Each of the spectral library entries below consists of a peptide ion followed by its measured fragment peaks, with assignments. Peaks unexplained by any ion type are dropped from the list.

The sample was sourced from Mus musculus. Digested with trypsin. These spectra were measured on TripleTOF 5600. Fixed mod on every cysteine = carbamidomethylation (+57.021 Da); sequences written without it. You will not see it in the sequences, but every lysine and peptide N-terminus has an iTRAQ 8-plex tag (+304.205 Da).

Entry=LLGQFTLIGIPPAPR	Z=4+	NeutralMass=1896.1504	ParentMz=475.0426
  peak_mz Intensity assignment
  186.085        23 internal-GQ
  255.147        30    y2-NH3
  272.171        24        y2
  284.197        12 internal-LIG
  305.210         9   tag ion
  390.297        13        a1
  418.289        68        b1
  440.260       100        y4
  520.290        22    y5-NH3
  537.314        96        y5
  588.411        21        b3
  688.459        17        a4
  707.411        24        y7
  716.455        79        b4
  820.520         6        y8
  863.536        28        b5
  946.569        32    b6-H2O
  947.548         8    b6-NH3
  964.563        30        b6
Probability: 99%

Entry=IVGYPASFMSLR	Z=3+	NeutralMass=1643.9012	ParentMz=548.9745
  peak_mz Intensity assignment
  104.052        13 immonium M
  136.075        98 immonium Y
  158.090        15    y1-NH3
  175.120        42        y1
  256.129        20 internal-PAS
  288.204        14        y2
  375.237        13        y3
  390.297        25        a1
  418.292       100        b1
  506.282        24        y4
  517.363        31        b2
  574.383        73        b3
  737.444        30        b4
  740.375        59        y6
  793.390        15    y7-H2O
  811.402        40        y7
  908.454        42        y8
Probability: 99%

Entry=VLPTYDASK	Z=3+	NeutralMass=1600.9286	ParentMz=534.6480
  peak_mz Intensity assignment
  136.075        39 immonium Y
  159.077         4 internal-AS
  171.112        10 internal-PT-CO
  181.097         7 internal-PT-H2O
  199.107         8 internal-PT
  251.104         3 internal-YD-CO
  279.099         6 internal-YD
  305.211        18   tag ion
  376.285        13        a1
  380.146         3 internal-TYD
  404.279       100        b1
  451.314        23        y1
  477.198        16 internal-PTYD
  489.370        11        a2
  517.365        69        b2
  538.347        28        y2
  609.386        17        y3
  697.459        11    b4-H2O
  706.408         3    y4-H2O
  724.413        15        y4
  887.475         5        y5
  993.551         6        b6
Probability: 99%